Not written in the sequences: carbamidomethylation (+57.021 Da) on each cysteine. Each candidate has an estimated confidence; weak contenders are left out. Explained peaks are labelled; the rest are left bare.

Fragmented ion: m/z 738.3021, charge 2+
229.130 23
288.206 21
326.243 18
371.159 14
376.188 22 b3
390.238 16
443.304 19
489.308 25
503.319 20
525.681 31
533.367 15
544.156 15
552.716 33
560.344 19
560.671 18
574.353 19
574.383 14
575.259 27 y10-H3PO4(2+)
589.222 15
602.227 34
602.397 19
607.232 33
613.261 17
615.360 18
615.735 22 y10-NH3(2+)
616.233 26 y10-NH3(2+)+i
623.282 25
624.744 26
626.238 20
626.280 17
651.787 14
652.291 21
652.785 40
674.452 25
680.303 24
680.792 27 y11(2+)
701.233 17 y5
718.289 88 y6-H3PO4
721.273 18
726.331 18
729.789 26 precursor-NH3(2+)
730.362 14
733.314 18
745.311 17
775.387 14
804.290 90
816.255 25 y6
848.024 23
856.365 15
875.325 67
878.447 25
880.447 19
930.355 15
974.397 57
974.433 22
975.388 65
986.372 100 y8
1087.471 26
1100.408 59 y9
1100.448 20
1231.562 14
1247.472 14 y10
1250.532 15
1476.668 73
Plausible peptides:
1. DLFNGLDS[Phospho]EEEK 99%
PTMs: phosphorylation on S8
Formula: C59H91N14O28P
Share of listed intensity explained: 26%
Backbone bonds with an ion: 6 of 11
Protein: LysM and putative peptidoglycan-binding domain-containing protein 1 (LYSMD1, Q96S90)
Residues: 92-103
Measured neutral mass: 1474.590 Da

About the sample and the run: The material is from Homo sapiens. Conditions of this sample: strain: HEK293T; material: cell lysate; extract: TiO2 phosphopeptide enrichment. Peptides were produced with trypsin as the protease.